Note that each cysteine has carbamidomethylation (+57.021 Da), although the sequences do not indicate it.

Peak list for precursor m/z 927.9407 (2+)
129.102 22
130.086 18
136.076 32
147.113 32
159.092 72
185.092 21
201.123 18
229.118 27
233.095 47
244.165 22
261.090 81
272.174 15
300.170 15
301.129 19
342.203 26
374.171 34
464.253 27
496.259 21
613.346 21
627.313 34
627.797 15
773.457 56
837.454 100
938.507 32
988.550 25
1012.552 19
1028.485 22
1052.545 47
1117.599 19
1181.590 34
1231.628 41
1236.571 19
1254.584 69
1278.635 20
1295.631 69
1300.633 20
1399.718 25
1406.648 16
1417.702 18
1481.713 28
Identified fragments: 147.113 -> y1 +K; 464.253 -> y4 +M[Oxidation]AV; 627.313 -> y5 +Y; 837.454 -> y7 +PL; 938.507 -> y8 +T; 1052.545 -> y9 +N; 1181.590 -> y10 +E; 1295.631 -> y11 +N; 1481.713 -> y12 +W; 261.090 -> b2 +EM; 374.171 -> b3 +L; 129.102 -> y1-H2O; 130.086 -> y1-NH3; 773.457 -> y7-CH4SO; 988.550 -> y9-CH4SO; 1231.628 -> y11-CH4SO; 1417.702 -> y12-CH4SO; 233.095 -> a2; 272.174 -> int. LW-CO; 300.170 -> int. LW; 301.129 -> int. WN; 136.076 -> Imm-Y; 159.092 -> Imm-W
ID: EMLWNENTPLYM[Oxidation]AVK (99%)
Modified residues: oxidation on M12 | Formula: C83H127N19O25S2 | Calculated mass: 1853.8692 Da | Precursor error: -1.3 ppm | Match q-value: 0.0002 | Protein: Glycosyl hydrolase, family 2 (PBR_0787, D8E0G2) | Location: 553-567 | Neutral mass: 1853.867 Da | Order not fixed by the main ion series: E1-M2, P9-L10, M12-V14

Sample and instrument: This one is from Segatella baroniae B14. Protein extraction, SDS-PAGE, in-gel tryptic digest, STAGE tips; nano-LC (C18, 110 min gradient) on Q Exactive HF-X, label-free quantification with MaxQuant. The digestion used trypsin. Dissociation method: HCD.